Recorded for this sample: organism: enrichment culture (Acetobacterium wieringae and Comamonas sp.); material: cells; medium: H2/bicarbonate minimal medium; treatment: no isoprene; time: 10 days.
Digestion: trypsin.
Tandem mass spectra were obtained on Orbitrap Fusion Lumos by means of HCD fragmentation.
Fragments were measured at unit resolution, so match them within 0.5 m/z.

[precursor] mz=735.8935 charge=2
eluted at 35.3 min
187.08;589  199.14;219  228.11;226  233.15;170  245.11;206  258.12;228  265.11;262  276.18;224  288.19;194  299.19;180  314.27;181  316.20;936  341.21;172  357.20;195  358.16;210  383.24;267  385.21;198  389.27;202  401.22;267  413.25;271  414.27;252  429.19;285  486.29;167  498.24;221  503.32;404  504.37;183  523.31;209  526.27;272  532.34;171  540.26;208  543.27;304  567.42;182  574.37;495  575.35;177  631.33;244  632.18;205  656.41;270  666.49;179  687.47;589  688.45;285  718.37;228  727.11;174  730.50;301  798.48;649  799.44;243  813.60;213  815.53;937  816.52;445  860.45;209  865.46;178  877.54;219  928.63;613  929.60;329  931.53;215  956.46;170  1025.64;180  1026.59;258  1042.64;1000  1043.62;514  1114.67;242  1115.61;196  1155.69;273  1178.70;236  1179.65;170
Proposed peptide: ADELNIQLANIEK, 99%
Elemental formula: C63H107N17O23; Bond coverage: 10 of 12; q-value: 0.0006; Precursor neutral mass: 1469.772 Da
Peak identities: 187.08 (b2) | 276.18 (y2) | 288.19 (a3) | 316.20 (b3) | 389.27 (y3) | 401.22 (a4) | 429.19 (b4) | 486.29 (y4-NH3) | 503.32 (y4) | 504.37 (y4 M+1) | 526.27 (b5-NH3) | 543.27 (b5) | 574.37 (y5) | 575.35 (y5 M+1) | 656.41 (b6) | 687.47 (y6) | 688.45 (y6 M+1) | 727.11 (precursor-H2O^2) | 798.48 (y7-NH3) | 799.44 (y7-NH3 M+1) | 815.53 (y7) | 816.52 (y7 M+1) | 928.63 (y8) | 929.60 (y8 M+1) | 1025.64 (y9-NH3) | 1042.64 (y9) | 1043.62 (y9 M+1) | 1155.69 (y10) | 1178.70 (b11-NH3) | 1179.65 (b11-NH3 M+1)